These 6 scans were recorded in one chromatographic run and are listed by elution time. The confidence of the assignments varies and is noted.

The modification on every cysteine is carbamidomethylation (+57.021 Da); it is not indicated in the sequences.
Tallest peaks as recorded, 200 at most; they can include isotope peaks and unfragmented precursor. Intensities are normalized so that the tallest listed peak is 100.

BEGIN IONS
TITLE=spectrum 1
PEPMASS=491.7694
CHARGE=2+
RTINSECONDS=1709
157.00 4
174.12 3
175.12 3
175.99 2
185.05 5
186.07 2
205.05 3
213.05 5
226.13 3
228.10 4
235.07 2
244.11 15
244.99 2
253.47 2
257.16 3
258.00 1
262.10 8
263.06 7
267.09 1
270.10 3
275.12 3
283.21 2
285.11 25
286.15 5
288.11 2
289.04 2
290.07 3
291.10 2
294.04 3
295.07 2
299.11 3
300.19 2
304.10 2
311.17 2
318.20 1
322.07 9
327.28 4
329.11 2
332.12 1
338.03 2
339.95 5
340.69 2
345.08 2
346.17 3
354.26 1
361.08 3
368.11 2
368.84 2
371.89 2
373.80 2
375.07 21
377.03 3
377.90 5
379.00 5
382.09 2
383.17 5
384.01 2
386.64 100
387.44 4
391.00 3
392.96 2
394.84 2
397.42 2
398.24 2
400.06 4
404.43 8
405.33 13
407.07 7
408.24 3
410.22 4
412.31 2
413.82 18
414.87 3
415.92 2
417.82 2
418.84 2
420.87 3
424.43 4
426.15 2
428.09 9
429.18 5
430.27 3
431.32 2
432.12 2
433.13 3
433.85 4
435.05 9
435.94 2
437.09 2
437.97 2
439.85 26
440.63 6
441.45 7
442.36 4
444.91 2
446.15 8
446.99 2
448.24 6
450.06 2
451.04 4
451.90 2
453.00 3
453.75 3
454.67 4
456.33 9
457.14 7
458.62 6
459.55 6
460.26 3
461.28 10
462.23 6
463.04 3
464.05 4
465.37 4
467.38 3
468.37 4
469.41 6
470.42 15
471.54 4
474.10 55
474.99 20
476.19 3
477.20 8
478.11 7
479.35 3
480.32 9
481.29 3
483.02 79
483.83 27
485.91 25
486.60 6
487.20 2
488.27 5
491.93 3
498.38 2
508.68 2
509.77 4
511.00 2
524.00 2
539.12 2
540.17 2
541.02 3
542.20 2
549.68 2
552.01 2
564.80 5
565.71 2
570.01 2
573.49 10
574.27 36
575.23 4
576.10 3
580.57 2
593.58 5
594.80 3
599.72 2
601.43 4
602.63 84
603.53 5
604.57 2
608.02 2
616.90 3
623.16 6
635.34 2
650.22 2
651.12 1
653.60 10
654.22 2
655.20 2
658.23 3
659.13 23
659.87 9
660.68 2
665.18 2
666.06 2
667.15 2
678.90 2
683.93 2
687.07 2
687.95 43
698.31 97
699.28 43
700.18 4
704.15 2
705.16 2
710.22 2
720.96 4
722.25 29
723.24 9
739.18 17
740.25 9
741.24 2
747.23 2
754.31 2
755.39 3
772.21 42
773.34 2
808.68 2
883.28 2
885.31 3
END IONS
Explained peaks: 175.12 -> y1 +R, 304.10 -> y2 +E, 488.27 -> y4 +PS, 698.31 -> y6 +PL, 413.82 -> y7^2 +Q, 285.11 -> b3 +VGQ, 477.20 -> b5-H2O, 574.27 -> b6-H2O, 257.16 -> a3, 483.02 -> p-H2O^2, 699.28 -> y6 M+1
Match: VGQPLPSER (75%)

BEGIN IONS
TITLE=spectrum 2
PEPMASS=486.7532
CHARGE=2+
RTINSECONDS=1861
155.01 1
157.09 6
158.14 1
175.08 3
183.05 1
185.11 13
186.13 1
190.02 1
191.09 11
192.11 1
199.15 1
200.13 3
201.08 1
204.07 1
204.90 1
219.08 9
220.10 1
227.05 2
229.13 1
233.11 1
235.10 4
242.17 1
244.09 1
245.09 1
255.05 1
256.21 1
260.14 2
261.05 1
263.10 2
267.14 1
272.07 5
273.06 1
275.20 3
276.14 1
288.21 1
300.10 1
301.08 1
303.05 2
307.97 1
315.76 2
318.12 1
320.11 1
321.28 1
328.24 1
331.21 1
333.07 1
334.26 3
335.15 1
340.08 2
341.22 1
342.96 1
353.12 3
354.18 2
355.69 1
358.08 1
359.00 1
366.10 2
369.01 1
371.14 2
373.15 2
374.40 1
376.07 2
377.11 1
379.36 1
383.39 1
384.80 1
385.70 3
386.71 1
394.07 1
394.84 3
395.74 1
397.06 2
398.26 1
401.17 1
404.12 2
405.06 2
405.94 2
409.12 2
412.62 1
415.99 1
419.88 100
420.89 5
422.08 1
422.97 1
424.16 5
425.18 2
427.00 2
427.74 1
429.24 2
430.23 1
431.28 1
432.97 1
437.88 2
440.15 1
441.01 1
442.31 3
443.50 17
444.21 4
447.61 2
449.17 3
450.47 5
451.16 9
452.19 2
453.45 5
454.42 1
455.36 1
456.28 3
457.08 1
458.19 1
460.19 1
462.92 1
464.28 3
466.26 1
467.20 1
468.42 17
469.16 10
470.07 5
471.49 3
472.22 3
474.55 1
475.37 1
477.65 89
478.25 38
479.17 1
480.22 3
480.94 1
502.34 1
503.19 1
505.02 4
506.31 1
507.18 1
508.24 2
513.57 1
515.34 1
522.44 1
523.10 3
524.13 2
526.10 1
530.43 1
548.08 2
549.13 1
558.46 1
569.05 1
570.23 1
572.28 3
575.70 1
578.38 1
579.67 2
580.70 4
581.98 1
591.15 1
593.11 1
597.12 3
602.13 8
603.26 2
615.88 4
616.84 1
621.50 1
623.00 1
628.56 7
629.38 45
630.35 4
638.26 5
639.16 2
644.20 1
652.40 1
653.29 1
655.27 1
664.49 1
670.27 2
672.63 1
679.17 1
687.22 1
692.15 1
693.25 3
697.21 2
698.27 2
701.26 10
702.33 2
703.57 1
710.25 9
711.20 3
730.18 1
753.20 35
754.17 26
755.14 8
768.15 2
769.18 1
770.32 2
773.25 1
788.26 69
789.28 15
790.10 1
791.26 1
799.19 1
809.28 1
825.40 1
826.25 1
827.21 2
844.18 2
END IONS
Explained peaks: no ion series assigned
Match: unknown

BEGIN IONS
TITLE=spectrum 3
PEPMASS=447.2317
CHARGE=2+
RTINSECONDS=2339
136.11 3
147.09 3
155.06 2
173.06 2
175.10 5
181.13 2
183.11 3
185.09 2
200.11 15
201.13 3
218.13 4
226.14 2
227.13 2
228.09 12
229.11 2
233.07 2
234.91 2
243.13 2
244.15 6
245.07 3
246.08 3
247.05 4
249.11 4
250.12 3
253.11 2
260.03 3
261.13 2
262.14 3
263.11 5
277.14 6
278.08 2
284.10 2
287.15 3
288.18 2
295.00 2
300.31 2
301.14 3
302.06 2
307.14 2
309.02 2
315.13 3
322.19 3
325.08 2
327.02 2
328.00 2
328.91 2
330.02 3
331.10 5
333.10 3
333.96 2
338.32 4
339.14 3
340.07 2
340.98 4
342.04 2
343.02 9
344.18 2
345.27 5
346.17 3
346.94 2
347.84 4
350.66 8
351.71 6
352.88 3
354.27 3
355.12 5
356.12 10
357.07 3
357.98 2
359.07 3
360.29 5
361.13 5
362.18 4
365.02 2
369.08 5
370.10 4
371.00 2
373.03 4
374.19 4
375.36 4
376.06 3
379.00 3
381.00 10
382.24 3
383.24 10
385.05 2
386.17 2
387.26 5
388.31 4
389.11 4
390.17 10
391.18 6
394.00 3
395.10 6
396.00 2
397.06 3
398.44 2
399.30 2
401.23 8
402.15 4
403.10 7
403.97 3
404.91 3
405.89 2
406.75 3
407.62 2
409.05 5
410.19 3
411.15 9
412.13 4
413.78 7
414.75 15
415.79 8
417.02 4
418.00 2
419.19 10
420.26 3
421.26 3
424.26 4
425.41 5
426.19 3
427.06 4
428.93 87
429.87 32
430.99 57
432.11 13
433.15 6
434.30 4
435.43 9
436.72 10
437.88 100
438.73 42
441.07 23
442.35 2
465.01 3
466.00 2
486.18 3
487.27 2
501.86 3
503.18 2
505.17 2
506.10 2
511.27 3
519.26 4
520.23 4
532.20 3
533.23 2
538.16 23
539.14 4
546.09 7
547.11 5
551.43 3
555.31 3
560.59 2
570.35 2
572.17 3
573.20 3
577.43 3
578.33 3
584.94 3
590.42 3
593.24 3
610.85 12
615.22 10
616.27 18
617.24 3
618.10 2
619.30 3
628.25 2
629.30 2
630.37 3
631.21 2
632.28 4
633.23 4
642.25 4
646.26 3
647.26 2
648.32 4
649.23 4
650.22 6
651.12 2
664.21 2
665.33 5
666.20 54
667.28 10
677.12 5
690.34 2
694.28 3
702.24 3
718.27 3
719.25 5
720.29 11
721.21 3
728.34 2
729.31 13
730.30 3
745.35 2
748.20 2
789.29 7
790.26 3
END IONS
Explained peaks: 147.09 -> y1 +K, 244.15 -> y2 +P, 538.16 -> y4 +FM(+15.99), 666.20 -> y5 +Q, 390.17 -> y6^2 +L, 228.09 -> b2 +NL, 356.12 -> b3 +Q, 503.18 -> b4 +F, 650.22 -> b5 +M(+15.99), 729.31 -> b6-H2O, 200.11 -> a2, 437.88 -> p-H2O^2, 357.07 -> b3 M+1, 539.14 -> y4 M+1, 651.12 -> b5 M+1, 667.28 -> y5 M+1
Match: NLQFM(+15.99)PK (80%)

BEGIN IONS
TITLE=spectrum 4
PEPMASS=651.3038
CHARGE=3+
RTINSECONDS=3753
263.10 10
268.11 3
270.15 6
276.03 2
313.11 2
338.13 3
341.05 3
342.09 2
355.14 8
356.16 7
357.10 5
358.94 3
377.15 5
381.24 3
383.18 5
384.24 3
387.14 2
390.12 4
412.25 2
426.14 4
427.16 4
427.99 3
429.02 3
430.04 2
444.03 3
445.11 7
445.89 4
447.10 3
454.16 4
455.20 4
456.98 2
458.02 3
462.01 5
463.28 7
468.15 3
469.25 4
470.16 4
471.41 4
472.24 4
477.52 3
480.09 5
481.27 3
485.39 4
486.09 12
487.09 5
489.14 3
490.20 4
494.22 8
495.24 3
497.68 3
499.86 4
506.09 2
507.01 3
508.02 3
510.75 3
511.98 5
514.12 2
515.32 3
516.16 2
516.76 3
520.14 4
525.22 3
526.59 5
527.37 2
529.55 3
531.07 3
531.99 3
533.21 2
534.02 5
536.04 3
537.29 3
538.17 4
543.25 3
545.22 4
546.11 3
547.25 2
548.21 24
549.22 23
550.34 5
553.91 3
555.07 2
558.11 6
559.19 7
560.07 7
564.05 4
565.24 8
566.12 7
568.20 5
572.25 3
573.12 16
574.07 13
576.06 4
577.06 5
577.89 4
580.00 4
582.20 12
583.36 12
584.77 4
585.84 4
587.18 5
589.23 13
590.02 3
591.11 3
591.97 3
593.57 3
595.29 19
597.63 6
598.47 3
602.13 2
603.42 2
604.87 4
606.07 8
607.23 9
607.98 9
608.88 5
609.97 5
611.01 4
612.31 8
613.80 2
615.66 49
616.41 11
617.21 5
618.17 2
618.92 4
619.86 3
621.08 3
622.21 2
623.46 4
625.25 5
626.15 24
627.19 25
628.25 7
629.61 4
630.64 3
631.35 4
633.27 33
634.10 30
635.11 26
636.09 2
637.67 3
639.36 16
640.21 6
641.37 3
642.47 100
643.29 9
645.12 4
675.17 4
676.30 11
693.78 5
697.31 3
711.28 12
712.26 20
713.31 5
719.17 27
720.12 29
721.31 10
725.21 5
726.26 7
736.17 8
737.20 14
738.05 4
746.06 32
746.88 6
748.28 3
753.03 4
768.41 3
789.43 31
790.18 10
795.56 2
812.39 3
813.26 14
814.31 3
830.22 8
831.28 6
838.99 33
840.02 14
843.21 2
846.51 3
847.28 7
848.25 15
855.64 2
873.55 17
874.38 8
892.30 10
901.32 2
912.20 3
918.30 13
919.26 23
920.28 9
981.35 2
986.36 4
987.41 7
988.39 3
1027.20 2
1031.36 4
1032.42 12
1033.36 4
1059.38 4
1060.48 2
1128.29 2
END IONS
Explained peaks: no ion series assigned
Match: not identified

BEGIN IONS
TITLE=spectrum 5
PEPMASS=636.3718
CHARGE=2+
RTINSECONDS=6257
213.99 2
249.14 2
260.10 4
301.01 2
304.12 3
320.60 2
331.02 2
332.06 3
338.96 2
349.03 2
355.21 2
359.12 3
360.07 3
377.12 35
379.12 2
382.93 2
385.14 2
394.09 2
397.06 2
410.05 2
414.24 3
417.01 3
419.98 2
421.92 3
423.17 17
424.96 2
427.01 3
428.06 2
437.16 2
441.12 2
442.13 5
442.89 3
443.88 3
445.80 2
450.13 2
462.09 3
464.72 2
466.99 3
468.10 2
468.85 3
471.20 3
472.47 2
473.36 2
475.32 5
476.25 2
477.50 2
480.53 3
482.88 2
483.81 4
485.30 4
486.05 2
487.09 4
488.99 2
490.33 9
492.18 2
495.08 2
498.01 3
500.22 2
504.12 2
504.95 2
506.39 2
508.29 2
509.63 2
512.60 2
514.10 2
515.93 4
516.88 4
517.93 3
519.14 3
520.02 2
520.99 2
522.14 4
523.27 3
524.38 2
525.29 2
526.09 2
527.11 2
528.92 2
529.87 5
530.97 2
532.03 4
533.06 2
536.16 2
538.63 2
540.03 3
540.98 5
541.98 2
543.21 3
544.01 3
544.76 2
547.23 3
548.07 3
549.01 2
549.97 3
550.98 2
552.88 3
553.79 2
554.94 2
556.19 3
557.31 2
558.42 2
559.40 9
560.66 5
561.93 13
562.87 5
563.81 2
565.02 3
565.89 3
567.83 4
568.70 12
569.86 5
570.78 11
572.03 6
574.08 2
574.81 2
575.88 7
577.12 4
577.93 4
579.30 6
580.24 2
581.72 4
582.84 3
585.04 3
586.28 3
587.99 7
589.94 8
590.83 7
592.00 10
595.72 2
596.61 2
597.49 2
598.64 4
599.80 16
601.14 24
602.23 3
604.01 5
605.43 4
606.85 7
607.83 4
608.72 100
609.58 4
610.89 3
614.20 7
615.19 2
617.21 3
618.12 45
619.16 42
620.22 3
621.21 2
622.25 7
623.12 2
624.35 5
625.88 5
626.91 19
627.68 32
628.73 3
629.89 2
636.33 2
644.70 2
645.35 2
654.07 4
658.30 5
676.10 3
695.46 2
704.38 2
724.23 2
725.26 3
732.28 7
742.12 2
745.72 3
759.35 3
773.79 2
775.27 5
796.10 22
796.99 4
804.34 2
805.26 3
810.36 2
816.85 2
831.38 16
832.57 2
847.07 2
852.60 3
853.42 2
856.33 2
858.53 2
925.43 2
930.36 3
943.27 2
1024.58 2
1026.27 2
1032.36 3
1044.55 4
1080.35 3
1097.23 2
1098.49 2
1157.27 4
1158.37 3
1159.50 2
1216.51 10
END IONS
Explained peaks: no ion series assigned
Match: unassigned

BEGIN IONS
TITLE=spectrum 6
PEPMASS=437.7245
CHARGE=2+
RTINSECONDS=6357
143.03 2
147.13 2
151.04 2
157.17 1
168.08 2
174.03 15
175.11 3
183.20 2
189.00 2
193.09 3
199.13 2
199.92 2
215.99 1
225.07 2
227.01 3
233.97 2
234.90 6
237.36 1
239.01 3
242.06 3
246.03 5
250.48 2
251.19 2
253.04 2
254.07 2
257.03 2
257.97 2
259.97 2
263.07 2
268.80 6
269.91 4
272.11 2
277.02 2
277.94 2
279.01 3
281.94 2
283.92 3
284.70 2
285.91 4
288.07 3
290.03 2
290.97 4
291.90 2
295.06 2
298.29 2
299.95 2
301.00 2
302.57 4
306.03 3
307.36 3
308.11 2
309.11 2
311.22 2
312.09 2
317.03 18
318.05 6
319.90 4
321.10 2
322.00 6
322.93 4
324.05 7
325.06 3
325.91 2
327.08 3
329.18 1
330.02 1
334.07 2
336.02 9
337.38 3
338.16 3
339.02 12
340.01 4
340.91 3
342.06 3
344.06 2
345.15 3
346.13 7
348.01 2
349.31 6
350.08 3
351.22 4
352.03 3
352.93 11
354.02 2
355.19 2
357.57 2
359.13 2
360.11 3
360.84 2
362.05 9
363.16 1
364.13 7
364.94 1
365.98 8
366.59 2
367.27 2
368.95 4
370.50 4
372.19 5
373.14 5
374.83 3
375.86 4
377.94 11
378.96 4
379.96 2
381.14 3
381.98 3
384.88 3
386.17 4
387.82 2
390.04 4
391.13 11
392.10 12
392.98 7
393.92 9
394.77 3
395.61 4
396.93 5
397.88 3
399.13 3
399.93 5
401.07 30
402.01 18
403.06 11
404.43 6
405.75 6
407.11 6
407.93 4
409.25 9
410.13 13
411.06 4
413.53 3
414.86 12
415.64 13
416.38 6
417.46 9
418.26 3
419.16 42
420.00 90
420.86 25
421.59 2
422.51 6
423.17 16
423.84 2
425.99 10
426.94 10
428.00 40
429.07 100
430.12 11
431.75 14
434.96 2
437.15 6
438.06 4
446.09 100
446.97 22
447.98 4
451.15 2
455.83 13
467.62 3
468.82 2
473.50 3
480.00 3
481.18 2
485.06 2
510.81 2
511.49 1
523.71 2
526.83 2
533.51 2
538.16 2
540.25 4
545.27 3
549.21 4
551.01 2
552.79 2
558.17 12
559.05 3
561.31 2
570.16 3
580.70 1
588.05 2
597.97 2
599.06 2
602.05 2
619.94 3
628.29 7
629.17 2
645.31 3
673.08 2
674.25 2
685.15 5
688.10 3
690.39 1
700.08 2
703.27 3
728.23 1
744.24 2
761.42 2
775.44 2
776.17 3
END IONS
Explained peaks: no ion series assigned
Match: not identified

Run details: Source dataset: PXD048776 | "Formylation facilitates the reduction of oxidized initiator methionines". The sample was sourced from Escherichia coli. Proteins were subjected to digestion with trypsin. Tandem mass spectra were obtained by CID. Fragment tolerance: 0.5 m/z.